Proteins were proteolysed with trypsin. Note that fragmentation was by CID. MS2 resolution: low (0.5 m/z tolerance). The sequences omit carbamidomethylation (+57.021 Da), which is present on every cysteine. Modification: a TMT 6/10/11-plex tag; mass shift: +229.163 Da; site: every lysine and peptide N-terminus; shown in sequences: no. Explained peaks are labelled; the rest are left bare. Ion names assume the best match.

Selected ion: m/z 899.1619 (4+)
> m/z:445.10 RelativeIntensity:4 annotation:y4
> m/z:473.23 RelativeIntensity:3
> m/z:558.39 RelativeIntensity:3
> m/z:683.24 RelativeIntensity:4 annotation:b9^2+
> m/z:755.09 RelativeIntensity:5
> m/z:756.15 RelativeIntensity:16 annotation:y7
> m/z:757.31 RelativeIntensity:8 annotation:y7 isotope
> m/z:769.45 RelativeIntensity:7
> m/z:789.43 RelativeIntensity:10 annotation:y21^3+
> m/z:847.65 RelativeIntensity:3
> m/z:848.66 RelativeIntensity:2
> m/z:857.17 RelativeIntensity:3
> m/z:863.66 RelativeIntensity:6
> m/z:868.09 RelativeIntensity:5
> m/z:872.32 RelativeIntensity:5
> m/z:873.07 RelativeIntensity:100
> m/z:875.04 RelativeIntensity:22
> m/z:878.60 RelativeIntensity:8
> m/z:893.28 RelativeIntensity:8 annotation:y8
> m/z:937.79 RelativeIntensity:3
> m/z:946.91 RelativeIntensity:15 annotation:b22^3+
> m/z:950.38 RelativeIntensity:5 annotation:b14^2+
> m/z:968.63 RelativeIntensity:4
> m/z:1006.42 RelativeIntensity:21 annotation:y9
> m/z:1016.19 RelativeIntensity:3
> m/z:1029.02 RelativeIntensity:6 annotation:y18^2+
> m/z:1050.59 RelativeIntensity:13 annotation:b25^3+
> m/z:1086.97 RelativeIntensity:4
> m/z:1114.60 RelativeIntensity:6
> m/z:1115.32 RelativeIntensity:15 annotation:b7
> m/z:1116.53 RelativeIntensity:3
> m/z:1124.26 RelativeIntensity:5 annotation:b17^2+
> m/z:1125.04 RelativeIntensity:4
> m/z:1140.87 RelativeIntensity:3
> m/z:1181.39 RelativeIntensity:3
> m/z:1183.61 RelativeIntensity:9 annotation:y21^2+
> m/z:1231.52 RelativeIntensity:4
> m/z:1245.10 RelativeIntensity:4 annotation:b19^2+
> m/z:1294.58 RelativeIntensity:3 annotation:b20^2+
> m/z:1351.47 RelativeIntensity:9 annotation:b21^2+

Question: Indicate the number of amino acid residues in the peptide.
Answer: Number of residues: 29.

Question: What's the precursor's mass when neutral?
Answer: 3592.618 Da. Working: subtract the proton mass 1.00728 from the m/z, then multiply by 4.

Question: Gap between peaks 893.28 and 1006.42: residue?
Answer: That is a gap of 113.14, so it matches leucine or isoleucine (L/I) (residue mass 113.08).

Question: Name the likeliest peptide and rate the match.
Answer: YGENCVYLHGDSCDMCGLQVLHPVDAAQR
Probability: 0.99
Next best: none close

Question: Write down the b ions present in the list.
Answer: b7, b9, b14, b17, b19, b20, b21, b22 and b25.

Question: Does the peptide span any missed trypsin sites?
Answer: Zero.